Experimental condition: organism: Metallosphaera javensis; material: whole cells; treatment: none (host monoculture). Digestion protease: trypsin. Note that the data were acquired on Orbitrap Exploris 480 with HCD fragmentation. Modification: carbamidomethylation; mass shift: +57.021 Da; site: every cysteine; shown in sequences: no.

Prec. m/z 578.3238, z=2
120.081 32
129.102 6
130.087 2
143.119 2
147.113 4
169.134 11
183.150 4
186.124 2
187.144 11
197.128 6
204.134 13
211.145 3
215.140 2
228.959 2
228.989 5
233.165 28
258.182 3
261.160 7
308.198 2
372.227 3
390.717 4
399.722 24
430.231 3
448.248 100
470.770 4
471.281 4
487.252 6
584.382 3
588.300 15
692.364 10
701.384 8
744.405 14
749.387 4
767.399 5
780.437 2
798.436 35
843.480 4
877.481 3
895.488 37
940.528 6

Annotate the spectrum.
m/z 120.081: imm. F
m/z 129.102: y1-H2O
m/z 130.087: y1-NH3
m/z 147.113: y1
m/z 183.150: int LP-CO
m/z 186.124: y2-H2O
m/z 187.144: int LT-CO
m/z 197.128: int LT-H2O
m/z 204.134: y2
m/z 211.145: int LP
m/z 215.140: int LT
m/z 233.165: a2
m/z 261.160: b2
m/z 308.198: int LPP
m/z 390.717: y8-H2O 2+
m/z 399.722: y8 2+
m/z 430.231: y4
m/z 448.248: y9 2+
m/z 487.252: y5
m/z 588.300: y6
m/z 701.384: y7
m/z 798.436: y8
m/z 877.481: y9-H2O
m/z 895.488: y9

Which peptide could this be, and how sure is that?
FLPPLTGPEGK - 99%

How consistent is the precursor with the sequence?
-0.4 ppm, based on a calculated m/z of 578.3241.

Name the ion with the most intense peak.
At m/z 448.248: y9 2+, corresponding to the last 9 residues (PPLTGPEGK), charge 2+.

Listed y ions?
y1, y2, y4, y5, y6, y7, y8 and y9.